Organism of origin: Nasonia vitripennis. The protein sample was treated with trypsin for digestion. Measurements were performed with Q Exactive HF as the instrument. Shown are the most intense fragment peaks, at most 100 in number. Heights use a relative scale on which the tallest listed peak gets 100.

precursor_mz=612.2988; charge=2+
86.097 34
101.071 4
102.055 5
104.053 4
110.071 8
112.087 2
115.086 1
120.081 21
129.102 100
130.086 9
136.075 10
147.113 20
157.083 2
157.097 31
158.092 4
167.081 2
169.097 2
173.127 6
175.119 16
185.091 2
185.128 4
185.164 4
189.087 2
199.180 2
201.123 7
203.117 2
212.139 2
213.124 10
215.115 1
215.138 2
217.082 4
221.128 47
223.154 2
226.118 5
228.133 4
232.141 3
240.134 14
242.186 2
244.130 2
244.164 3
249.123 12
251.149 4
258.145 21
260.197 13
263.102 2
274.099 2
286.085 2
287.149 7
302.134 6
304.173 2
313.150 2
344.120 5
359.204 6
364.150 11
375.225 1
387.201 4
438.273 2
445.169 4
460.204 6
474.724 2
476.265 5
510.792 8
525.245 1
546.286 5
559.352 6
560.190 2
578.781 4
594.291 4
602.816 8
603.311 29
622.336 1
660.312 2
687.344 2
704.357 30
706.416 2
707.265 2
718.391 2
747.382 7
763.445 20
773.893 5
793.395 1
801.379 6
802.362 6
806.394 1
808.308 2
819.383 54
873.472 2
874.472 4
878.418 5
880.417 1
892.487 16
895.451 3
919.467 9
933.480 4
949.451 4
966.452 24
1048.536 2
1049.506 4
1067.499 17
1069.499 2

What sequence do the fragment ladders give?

The precursor has m/z 612.2988 and charge 2+, which gives a neutral mass of 1222.583 Da.

Stepping through the y ions from the C-terminus, beginning from water plus a proton (19.018):
y1 147.113: +128.095 = K
y2 260.197: +113.084 = L/I
y3 375.225: +115.028 = D
y5 546.286: +171.061 = possibly G + N (order not shown)
y6 603.311: +57.025 = G
y7 704.357: +101.046 = T
y8 819.383: +115.026 = D
y9 966.452: +147.069 = F
y10 1067.499: +101.047 = T
Remainder from the last y ion to MH+: 156.09 = possibly R, or G + V (order not shown)

b ions, from the N-terminus, starting at a proton (1.007):
b(n) 157.097: +156.090 = possibly R, or G + V (order not shown)
b(n) 258.145: +101.048 = T

Result: [156.090]TFDTG[171.061]DLK, incomplete where a mass is shown. L is written for L/I.

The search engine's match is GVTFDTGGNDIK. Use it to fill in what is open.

Gap 156.090 -> GV (156.090)
Gap 171.061 -> GN (171.064)
Calculated mass 1222.583 Da; observed 1222.583 Da.

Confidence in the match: very strong
Ions assigned: 86.097 (imm L/I) | 120.081 (imm F) | 129.102 (a2) | 130.086 (y1-NH3) | 147.113 (y1) | 157.097 (b2) | 173.127 (internal VT-CO) | 189.087 (internal DT-CO) | 201.123 (internal VT) | 217.082 (internal DT) | 221.128 (internal TF-CO) | 240.134 (b3-H2O) | 242.186 (y2-H2O) | 249.123 (internal TF) | 258.145 (b3) | 260.197 (y2) | 263.102 (internal FD) | 344.120 (internal GGND) | 364.150 (internal TFD) | 375.225 (y3) | 387.201 (b4-H2O) | 474.724 (y9-H2O 2+) | 525.245 (y10-H2O 2+) | 546.286 (y5) | 603.311 (y6) | 704.357 (y7) | 801.379 (y8-H2O) | 802.362 (y8-NH3) | 819.383 (y8) | 966.452 (y9) | 1067.499 (y10)
Probable second peptide in the scan: SDKEGFTALVR (2+, m/z 611.82): 175.119 (y1) | 460.204 (b4) | 559.352 (y5) | 763.445 (y7) | 892.487 (y8) | 1048.536 (b10)